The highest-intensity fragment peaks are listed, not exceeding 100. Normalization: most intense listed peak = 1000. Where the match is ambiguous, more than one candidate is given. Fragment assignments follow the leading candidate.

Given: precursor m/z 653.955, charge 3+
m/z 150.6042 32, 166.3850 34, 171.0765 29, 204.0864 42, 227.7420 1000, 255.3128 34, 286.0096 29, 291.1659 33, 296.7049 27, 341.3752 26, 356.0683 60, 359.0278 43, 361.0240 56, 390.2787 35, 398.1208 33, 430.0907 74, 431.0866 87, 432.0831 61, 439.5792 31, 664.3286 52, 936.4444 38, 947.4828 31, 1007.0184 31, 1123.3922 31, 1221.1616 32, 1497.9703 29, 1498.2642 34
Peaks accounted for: 291.1659 y3 +GSK; 664.3286 y7; 936.4444 y10 +GNT
Interpretation: NSTSSTSNSSAGNTTNSAGSK (confidence 60%)
Neutral mass: 1958.843 Da

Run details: Proteins were digested with trypsin. Fragmentation used: HCD.